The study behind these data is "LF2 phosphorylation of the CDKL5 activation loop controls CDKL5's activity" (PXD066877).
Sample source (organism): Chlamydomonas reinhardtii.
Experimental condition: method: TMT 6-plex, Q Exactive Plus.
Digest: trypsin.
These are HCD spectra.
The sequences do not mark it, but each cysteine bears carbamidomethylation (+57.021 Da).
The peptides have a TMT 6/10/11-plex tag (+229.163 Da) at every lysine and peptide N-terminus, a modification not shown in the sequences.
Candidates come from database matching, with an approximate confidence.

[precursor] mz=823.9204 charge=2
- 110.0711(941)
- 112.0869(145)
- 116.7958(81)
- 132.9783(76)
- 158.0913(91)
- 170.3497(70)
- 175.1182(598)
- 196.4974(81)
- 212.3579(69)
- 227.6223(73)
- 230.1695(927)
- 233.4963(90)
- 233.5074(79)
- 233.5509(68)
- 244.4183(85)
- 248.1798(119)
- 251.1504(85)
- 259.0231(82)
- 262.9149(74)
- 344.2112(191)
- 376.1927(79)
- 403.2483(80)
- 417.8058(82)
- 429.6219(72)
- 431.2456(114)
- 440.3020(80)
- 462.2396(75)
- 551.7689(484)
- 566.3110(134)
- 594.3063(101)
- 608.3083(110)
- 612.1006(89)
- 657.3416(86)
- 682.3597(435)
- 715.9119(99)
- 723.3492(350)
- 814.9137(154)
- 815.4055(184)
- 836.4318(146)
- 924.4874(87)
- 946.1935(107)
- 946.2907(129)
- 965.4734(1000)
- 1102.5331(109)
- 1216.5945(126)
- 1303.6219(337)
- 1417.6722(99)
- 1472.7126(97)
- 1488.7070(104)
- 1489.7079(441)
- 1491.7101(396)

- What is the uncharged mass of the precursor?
  1645.826 Da, where the mass equals 2 times (m/z − 1.00728).

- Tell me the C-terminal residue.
  Arginine, R.

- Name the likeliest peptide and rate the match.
  NSYELEHLQER
Posterior probability: 99%

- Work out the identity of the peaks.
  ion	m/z
b6	965.47
Imm-H	110.07
intact tag	230.17
y1	175.12
b7 2+	551.77
y5	682.36
b4	723.35
y10	1303.62
b1	344.21
prec-NH3 2+	815.41
prec-H2O 2+	814.91
b5	836.43
Imm-R-NH3	112.09
a3	566.31
y9	1216.59
b2	431.25
b8 2+	608.31
b7	1102.53
b3	594.31
b10	1472.71
y1-NH3	158.09
y7	924.49
internal-HL	251.15
a2	403.25

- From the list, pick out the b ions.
  b1, b2, b3, b4, b5, b6, b7, b8 and b10.